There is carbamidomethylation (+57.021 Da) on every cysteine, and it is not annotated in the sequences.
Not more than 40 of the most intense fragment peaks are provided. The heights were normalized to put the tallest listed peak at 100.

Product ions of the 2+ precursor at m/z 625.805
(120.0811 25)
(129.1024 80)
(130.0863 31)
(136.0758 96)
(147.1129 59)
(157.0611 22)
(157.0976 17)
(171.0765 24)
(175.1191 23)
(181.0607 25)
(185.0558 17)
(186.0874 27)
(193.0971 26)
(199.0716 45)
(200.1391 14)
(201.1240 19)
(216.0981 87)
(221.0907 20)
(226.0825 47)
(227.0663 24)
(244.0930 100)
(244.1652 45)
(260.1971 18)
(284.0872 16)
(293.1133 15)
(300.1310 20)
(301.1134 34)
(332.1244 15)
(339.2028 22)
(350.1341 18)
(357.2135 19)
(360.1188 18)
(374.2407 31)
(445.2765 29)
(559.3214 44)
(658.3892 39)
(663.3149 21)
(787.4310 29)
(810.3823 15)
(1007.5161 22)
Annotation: y1 +K = 147.1129, y2 +L = 260.1971, y3 +N = 374.2407, y4 +A = 445.2765, y5 +N = 559.3214, y6 +V = 658.3892, y7 +E = 787.4310, y9 +GY = 1007.5161, b2 +NE = 244.0930, b3 +G = 301.1134, y1-H2O = 129.1024, y1-NH3 = 130.0863, y3-NH3 = 357.2135, b2-H2O = 226.0825, b2-NH3 = 227.0663, b3-NH3 = 284.0872, a2 = 216.0981, internal NA = 186.0874, internal GY-CO = 193.0971, internal GY = 221.0907, internal YE = 293.1133, internal NAN = 300.1310, internal EGY-H2O = 332.1244, internal EGY = 350.1341, immonium Y = 136.0758
Potential peptides:
1) NEGYEVNANLK	0.99
Mods: none | Chemical formula: C53H83N15O20 | Organism: Treponema denticola | Residues whose order the peaks leave open: N1-E2

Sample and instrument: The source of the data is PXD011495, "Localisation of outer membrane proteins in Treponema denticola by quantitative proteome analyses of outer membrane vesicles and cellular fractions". This sample is of Treponema denticola ATCC 35405 origin. Experimental condition: strain: ATCC 35405. Proteolysis was carried out with trypsin. The mass spectrometer used was Q Exactive, with HCD as the fragmentation method.